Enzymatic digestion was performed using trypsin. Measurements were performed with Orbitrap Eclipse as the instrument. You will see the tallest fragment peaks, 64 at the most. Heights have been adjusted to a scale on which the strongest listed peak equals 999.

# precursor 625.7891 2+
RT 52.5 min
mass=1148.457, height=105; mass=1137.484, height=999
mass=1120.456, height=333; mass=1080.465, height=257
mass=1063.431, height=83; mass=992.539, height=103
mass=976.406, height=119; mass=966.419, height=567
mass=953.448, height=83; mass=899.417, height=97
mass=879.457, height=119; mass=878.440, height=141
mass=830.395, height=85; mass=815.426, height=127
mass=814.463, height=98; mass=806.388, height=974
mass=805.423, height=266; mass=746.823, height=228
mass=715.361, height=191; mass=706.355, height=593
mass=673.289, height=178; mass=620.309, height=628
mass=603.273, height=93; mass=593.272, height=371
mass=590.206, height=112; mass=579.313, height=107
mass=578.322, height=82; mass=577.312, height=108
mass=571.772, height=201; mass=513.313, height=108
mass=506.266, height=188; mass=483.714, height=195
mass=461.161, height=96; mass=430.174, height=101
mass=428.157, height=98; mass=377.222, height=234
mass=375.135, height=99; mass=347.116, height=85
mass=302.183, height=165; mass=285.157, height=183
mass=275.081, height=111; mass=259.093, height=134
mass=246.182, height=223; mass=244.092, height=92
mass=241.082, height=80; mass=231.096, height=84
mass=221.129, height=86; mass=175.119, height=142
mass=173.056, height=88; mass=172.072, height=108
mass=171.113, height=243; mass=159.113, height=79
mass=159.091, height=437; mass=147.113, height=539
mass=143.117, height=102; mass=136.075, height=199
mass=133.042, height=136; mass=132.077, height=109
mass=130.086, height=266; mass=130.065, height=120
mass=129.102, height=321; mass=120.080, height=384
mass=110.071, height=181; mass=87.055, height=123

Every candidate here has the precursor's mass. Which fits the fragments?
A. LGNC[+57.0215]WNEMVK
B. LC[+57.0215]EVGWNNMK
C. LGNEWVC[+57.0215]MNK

Answer A: LGNC[+57.0215]WNEMVK.

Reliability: 99%
Peak annotations:
y1 +K 147.113
y2 +V 246.182
y3 +M 377.222
y4 +E 506.266
y5 +N 620.309
y6 +W 806.388
y7 +C[+57.0215] 966.419
y7 2+ 483.714
y8 +N 1080.465
y9 +G 1137.484
b2 +LG 171.113
b3 +N 285.157
y1-H2O 129.102
y1-NH3 130.086
y8-NH3 1063.431
y9-NH3 1120.456
b4-NH3 428.157
a2 143.117
int GN 172.072
int NE 244.092
int NC[+57.0215] 275.081
int C[+57.0215]W 347.116
int NEM 375.135
int WNE 430.174
int NC[+57.0215]W 461.161
int C[+57.0215]WNE 590.206
imm(N) 87.055
imm(C(cam)) 133.042
imm(W) 159.091